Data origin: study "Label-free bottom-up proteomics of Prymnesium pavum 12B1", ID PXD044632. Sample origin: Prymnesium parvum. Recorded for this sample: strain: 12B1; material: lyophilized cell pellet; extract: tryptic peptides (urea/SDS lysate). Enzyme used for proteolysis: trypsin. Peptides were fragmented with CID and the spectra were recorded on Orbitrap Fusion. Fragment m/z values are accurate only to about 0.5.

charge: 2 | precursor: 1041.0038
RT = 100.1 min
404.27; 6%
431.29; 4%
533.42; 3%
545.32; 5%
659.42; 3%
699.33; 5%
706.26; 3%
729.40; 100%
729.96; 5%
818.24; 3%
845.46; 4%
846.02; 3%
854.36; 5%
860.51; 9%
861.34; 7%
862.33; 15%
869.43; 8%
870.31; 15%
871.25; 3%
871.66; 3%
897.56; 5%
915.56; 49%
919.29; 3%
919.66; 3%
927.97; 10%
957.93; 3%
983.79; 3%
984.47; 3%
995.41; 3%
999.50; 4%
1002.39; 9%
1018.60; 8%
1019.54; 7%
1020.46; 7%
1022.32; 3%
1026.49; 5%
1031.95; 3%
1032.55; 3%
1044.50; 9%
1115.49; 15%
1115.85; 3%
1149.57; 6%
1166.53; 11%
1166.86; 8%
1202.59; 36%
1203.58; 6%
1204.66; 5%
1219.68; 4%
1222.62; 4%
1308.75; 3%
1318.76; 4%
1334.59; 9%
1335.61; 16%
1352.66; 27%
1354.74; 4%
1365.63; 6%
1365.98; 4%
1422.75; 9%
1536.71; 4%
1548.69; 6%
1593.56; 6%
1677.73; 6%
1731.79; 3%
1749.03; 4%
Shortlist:
- IIFNGNGYSAEWPVEAASR | 0.99
Mods: none
Formula: C94H137N25O29
Backbone bonds with an ion: 14 of 18
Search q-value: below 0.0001
Observed mass: 2079.993 Da
Peak identities:
404.27,y4+
533.42,y5+
545.32,b5+
659.42,b6+
699.33,b7-NH3+
729.40,y7+
854.36,y16++
862.33,b8-NH3+
897.56,y8-H2O+
915.56,y8+
927.97,y17++
984.47,y18++
1020.46,b10-NH3+
1026.49,y9-H2O+
1044.50,y9+
1115.49,y10+
1149.57,b11-NH3+
1166.53,b11+
1202.59,y11+
1203.58,y11+ iso1
1334.59,b12-H2O+
1335.61,b12-NH3+
1352.66,b12+
1365.63,y12+
1422.75,y13+
1536.71,y14+
1548.69,b14+
1677.73,b15+
1731.79,b16-NH3+
1749.03,b16+